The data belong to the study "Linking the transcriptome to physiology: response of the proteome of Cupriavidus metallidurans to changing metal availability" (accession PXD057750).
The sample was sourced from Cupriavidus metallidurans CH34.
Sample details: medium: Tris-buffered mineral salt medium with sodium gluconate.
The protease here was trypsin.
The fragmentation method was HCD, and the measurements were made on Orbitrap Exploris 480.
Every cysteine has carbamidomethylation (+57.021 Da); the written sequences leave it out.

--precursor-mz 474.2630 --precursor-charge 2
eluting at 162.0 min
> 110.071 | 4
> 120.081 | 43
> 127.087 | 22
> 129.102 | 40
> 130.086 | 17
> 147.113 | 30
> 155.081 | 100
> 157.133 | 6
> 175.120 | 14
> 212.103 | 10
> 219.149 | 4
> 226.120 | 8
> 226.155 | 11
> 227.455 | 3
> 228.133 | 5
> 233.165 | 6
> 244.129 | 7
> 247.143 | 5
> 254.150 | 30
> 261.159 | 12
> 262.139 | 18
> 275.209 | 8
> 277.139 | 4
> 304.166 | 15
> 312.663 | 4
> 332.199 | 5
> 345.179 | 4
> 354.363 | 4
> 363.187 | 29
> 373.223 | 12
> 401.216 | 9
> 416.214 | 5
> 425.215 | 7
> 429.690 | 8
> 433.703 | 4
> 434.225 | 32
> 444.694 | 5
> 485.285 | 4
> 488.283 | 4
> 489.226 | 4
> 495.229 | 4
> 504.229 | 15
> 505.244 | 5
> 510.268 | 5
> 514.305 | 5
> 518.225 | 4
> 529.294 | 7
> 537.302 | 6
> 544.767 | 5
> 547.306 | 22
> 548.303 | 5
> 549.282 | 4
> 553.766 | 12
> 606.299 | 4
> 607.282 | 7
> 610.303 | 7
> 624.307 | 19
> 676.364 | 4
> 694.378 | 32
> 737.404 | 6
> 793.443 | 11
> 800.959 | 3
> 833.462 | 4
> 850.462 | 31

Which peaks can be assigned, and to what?
120.081 (imm(F)), 127.087 (a2), 129.102 (y1-18), 130.086 (y1-17), 147.113 (y1), 155.081 (b2), 219.149 (internal-VF-28), 226.155 (a3), 233.165 (internal-FL-28), 244.129 (y2-18), 247.143 (internal-VF), 254.150 (b3), 261.159 (internal-FL), 262.139 (y2), 304.166 (internal-GVF), 332.199 (internal-FLA), 345.179 (y3-18), 363.187 (y3), 373.223 (a4), 401.216 (b4), 416.214 (y4-18), 434.225 (y4), 514.305 (b5), 529.294 (y5-18), 547.306 (y5), 676.364 (y6-18), 694.378 (y6), 793.443 (y7), 850.462 (y8)

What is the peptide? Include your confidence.
PGVFLATDK
ID confidence: 99%